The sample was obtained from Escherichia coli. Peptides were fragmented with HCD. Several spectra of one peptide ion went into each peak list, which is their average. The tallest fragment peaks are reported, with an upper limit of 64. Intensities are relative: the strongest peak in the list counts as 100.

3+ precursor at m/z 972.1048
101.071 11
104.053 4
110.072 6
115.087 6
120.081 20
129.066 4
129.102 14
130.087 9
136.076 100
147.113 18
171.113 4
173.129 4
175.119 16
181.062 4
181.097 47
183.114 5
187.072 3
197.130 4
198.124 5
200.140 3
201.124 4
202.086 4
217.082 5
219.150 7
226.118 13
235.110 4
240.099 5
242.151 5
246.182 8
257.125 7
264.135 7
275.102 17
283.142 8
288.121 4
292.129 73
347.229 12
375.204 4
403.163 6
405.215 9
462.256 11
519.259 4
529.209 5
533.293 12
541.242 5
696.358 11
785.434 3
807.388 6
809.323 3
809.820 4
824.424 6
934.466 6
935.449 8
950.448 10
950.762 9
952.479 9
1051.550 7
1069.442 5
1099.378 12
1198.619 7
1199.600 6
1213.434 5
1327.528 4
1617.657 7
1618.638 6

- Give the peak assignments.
  147.113 is y_1 +K, 246.182 is y_2 +V, 347.229 is y_3 +T, 462.256 is y_4 +D, 533.293 is y_5 +A, 696.358 is y_6 +Y, 824.424 is y_7 +Q, 952.479 is y_8 +Q, 1051.550 is y_9 +V, 1198.619 is y_10 +F, 292.129 is b_2 +YQ, 405.215 is b_3 +L, 519.259 is b_4 +N, 1069.442 is b_9, 1617.657 is b_14, 129.102 is y_1-H2O, 130.087 is y_1-NH3, 807.388 is y_7-NH3, 934.466 is y_8-H2O, 935.449 is y_8-NH3, 275.102 is b_2-NH3, 264.135 is a_2, 173.129 is internal TV-CO, 183.114 is internal TV-H2O, 187.072 is internal AD, 198.124 is internal PQ-CO, 201.124 is internal TV, 202.086 is internal SN, 217.082 is internal DT, 226.118 is internal PQ, 235.110 is internal YA, 242.151 is internal QL, 257.125 is internal QQ, 283.142 is internal PQG, 288.121 is internal ADT, 375.204 is internal FVQ, 101.071 is imm. Q, 104.053 is imm. M, 120.081 is imm. F, 136.076 is imm. Y, 1618.638 is b_14 13C

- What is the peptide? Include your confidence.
  YQLNPQGMDTSNMDVFVQQYADTVK with a sodium ion in place of a proton (+21.982 Da); the site is not settled [0.99]